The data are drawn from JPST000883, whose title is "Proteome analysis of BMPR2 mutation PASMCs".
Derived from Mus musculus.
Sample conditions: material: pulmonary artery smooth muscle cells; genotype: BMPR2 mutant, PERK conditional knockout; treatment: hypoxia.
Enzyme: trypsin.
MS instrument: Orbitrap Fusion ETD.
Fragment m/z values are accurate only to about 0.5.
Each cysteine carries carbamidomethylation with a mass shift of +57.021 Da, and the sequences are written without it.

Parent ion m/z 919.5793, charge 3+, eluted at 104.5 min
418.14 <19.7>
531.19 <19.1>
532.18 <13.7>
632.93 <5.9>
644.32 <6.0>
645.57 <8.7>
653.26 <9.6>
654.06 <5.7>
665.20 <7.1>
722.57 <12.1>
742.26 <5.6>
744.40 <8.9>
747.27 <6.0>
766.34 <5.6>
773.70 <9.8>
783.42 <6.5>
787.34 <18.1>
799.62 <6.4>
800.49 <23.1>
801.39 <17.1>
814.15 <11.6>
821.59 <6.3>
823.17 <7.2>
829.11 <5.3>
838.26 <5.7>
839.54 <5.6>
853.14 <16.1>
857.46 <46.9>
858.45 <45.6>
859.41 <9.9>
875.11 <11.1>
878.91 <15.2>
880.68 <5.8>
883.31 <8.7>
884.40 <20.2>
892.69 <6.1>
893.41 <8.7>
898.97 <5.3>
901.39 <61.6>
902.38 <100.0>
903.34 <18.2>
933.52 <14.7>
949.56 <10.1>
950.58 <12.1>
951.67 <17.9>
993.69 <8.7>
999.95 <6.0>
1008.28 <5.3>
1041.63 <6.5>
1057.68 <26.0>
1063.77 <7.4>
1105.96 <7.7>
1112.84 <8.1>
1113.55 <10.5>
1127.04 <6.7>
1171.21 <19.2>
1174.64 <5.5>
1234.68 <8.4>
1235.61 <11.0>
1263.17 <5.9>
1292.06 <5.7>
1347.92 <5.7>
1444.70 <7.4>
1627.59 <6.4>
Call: SSVPVVGIVLGLLLVVVAIAGGVLLWGR - probable, 90%
Mods: none | Elemental formula: C132H226N32O31 | Precursor error: +2.5 ppm | Share of listed intensity explained: 29% | Backbone bonds with an ion: 12 of 27 | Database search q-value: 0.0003 | From protein: IgG receptor FcRn large subunit p51 (Fcgrt, Q61559) | Position in protein: 296-323 | Taxon: Mus musculus | Measured neutral mass: 2755.716 Da | Order taken from the database: S1-G11, I19-A20, G22-V23, G27-R28
Peak annotations: 418.14 is y3+ | 531.19 is y4+ | 644.32 is y5+ | 773.70 is b16++ | 783.42 is y7-NH3+ | 800.49 is y7+ | 814.15 is b17-H2O++ | 823.17 is b17++ | 839.54 is y8-H2O+ | 857.46 is y8+ | 875.11 is y17++ | 933.52 is b10-H2O+ | 950.58 is b20++ | 951.67 is b10+ or y19-NH3++ | 1041.63 is y10+ | 1113.55 is b24++ | 1234.68 is b13+ | 1263.17 is b26++ | 1347.92 is b14+